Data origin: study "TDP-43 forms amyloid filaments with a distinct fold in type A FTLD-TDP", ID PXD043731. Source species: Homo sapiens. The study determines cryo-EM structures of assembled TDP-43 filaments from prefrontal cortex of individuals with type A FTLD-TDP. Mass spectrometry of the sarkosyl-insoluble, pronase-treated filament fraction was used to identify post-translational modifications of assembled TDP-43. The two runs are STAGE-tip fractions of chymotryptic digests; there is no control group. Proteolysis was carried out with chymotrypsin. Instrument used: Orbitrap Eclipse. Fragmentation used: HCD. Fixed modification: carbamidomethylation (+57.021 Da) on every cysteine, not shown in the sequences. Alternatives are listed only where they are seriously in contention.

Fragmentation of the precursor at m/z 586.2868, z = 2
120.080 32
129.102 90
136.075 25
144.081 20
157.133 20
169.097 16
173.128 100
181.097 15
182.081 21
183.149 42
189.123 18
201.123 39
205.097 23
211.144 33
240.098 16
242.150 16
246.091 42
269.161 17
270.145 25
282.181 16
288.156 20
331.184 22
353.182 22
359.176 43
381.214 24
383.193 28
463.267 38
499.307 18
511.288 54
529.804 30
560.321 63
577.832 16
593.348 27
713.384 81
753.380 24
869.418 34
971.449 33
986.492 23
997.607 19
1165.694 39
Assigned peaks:
- 381.214: y3
- 753.380: y7
- 971.449: y9
- 201.123: b2
- 288.156: b3
- 270.145: b3-H2O
- 173.128: a2
- 120.080: F immonium
Sequence: SLSMGSEVKSF, probability 0.90
PTMs: none | Elemental formula: C50H82N12O18S | Precursor error: -0.0 ppm | Matched intensity: 23% | Bond coverage: 4 of 10 | Source protein: Sine oculis-binding protein homolog (SOBP, A7XYQ1) | Position in protein: 163-173